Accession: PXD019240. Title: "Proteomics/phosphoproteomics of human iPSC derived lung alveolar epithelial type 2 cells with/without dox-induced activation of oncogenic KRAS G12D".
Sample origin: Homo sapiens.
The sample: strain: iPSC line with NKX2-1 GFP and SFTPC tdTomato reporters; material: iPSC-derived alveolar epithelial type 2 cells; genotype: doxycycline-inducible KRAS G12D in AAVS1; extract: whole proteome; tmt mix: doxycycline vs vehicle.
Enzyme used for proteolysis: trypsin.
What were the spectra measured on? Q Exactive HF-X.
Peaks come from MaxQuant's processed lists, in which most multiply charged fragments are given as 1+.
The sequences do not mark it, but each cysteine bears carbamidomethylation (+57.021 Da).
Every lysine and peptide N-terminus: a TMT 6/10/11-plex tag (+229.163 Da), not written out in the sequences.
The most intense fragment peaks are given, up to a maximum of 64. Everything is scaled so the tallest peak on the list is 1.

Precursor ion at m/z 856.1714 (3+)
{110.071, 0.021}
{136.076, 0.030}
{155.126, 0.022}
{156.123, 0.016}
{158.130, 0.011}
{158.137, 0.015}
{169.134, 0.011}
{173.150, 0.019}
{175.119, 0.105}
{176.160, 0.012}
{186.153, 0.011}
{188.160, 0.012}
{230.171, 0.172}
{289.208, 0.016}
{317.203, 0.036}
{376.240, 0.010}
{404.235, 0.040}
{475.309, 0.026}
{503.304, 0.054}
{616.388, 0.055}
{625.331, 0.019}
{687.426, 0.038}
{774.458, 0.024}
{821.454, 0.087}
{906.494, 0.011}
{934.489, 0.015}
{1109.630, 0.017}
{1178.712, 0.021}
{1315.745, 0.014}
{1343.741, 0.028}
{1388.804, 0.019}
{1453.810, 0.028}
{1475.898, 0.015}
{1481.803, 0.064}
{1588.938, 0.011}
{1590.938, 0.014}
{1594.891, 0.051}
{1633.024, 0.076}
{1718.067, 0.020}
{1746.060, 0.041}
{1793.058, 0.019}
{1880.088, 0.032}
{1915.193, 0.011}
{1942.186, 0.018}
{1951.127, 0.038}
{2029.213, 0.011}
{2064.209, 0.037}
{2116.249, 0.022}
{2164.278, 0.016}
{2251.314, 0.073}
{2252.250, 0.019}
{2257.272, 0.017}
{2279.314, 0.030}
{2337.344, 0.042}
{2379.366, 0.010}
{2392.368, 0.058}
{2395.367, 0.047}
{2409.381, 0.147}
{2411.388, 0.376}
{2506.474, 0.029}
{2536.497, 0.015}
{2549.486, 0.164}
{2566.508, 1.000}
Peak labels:
imm. Y	136.076
y1	175.119
intact tag	230.171
a1	289.208
b1	317.203
a2	376.240
b2	404.235
a3	475.309
b3	503.304
b4	616.388
y5	625.331
b5	687.426
b6	774.458
y7	821.454
a7	906.494
b7	934.489
y8	1178.712
b9	1388.804
y10	1633.024
a10	1718.067
b10	1746.060
y11	1793.058
y12	1880.088
b12	1942.186
y13	1951.127
b13	2029.213
y14	2064.209
b14	2116.249
a15	2251.314
b15	2279.314
parent	2566.508
Assignment: SSVLASCPKKPVSSYLR
ID confidence: almost certain
Other possibilities: none close
Formula: C106[13C]12H199N26[15N]3O31S
Calculated mass: 2565.4921 Da
Explained intensity: 62%
Cleavages seen: 14 of 16
Organism: Homo sapiens
Specificity: one end was not made by the enzyme
Order not shown by the fragments: P8-K9, P11-V12